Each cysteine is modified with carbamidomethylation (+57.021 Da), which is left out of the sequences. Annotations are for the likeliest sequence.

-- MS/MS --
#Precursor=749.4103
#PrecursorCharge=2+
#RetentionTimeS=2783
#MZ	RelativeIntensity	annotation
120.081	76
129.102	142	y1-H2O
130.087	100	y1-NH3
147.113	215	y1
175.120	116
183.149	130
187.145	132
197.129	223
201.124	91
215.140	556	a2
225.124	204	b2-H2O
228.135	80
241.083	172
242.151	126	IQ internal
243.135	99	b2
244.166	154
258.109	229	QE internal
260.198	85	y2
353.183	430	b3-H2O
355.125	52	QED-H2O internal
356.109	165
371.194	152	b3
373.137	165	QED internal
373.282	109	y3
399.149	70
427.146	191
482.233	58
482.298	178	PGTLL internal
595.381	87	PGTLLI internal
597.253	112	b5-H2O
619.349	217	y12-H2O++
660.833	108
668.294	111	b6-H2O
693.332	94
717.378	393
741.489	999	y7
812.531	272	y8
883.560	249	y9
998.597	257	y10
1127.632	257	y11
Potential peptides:
- EIQEDAAPGTLLIK (99%)
Modifications: none; Chemical formula: C66H112N16O23; Precursor mass error: -1.7 ppm; Cleavages seen: 9 of 13; Protein: Protocadherin-12 (PCDH12, Q9NPG4); Position in protein: 252-265; Measured neutral mass: 1496.806 Da; Order taken from the database: E1-I2, P8-L11

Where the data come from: The sample was prepared from Homo sapiens. Fragmentation: HCD.